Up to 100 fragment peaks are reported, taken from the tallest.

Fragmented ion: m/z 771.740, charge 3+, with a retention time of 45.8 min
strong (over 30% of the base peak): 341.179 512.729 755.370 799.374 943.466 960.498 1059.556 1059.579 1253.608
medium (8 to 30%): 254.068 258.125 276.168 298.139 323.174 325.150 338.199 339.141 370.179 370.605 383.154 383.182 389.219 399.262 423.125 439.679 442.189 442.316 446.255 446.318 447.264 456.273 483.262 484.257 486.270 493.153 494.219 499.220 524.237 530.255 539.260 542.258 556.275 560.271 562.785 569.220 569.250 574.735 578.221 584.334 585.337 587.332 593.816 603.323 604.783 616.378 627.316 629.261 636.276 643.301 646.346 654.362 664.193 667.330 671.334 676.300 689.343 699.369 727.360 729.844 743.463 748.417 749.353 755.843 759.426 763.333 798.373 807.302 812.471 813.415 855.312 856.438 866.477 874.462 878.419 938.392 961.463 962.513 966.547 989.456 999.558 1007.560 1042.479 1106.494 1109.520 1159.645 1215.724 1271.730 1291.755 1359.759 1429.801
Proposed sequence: EAAAAAAAQEASLVVSNLAEGLEK, fairly high
Formula: C98H165N27O37
Monoisotopic mass: 2312.1860 Da
Bond coverage: 10 of 23
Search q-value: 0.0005
Source protein: Chemoreceptor McpA (mcpA, Q00986)
Position in protein: 289-312
Protein's organism: Caulobacter vibrioides
Residues the ladder does not order: E1-A7, A11-S12, L13-V14, S16-N17, A19-E20, G21-K24
Fragment annotation:
ion	m/z
y9	960.498
b9	755.370
y10	1059.579
y9-17	943.466
y8-17	856.438
b12	1042.479
b4-18	325.150
y6	646.346
y12	1271.730
y7	759.426
y4	446.255
internal SLVV	399.262
b8	627.316
y14	1429.801
b7	556.275

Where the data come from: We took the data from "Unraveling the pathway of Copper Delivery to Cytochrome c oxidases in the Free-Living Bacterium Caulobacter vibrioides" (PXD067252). Origin (species): Caulobacter vibrioides NA1000. Proteins were cut into peptides with trypsin. The spectra were recorded on timsTOF Pro.